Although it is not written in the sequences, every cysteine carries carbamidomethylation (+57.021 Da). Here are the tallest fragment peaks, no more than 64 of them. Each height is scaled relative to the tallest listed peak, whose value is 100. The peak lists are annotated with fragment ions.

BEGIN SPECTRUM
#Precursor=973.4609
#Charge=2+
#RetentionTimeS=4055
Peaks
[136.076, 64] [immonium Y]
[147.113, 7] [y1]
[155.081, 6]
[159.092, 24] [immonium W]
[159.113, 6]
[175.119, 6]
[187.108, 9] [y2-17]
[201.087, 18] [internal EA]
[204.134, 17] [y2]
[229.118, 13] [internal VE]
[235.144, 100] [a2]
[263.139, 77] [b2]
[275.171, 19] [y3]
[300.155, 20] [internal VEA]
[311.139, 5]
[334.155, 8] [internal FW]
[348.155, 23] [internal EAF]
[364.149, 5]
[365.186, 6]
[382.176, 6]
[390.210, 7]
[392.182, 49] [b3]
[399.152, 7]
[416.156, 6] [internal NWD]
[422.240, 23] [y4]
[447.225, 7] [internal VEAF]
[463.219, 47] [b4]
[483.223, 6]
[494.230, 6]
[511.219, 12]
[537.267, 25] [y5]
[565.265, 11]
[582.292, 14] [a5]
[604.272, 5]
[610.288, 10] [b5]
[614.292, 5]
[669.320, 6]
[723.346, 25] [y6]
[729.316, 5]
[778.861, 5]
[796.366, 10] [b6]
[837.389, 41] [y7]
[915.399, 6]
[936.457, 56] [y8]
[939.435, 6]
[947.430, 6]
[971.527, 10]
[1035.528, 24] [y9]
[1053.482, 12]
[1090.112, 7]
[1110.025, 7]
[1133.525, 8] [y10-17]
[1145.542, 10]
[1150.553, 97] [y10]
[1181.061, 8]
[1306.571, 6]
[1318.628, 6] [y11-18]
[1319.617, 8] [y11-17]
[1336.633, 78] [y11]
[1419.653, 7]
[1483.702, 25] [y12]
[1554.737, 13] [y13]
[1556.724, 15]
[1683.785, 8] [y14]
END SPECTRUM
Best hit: YVEAFWN[+0.9840]VVNWDFAGK
Confidence: 99%
Mods: deamidation on N7
Chemical formula: C95H124N20O25
Theoretical neutral mass: 1944.9046 Da
Precursor error: +1.3 ppm
Share of listed intensity explained: 82%
Backbone bonds with an ion: 14 of 15
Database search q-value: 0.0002
Source protein: Superoxide dismutase (sodA, Q0KE13)
Neutral mass: 1944.907 Da

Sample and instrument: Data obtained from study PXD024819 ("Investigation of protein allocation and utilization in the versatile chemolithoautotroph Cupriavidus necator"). This one is from Cupriavidus necator H16. Sample details: strain: H16 (DSM 428); genome: GCA_000009285.2; material: whole cells; setting: chemostat steady state; medium: minimal medium, ammonium limitation (fructose carbon source); dilution rate: 0.25 per hour. Digested with trypsin. Measured on Q Exactive HF (HCD).